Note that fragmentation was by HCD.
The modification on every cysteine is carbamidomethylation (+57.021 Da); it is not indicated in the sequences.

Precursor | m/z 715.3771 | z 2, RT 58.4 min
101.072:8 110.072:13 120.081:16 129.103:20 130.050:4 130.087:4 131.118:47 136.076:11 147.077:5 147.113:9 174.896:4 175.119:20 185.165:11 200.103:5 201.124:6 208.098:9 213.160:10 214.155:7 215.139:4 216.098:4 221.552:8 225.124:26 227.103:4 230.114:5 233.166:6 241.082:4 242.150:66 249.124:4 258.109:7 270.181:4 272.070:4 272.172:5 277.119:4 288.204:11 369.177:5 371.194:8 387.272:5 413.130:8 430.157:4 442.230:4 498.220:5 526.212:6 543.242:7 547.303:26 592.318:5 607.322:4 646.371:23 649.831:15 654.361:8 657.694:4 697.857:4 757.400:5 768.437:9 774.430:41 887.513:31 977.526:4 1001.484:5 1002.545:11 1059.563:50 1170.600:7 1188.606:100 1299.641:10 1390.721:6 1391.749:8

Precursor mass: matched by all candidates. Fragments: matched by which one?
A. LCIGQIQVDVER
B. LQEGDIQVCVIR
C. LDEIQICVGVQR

Select B (LQEGDIQVCVIR). Match counts for b and y ions: 1 for A, 13 for B and 1 for C.

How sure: 0.99
Peak labels: 175.119 y(1); 288.204 y(2); 387.272 y(3); 547.303 y(4); 646.371 y(5); 774.430 y(6); 887.513 y(7); 1002.545 y(8); 1059.563 y(9); 1188.606 y(10); 242.150 b(2); 371.194 b(3); 543.242 b(5); 757.400 y(6)-NH3; 1170.600 y(10)-H2O; 1299.641 y(11)-NH3; 649.831 y(11)-H2O^2; 225.124 b(2)-NH3; 526.212 b(5)-NH3; 214.155 a(2); 185.165 internal-VI-CO; 213.160 internal-VI; 230.114 internal-QE-CO; 258.109 internal-QE; 430.157 internal-QEGD; 101.072 Q immonium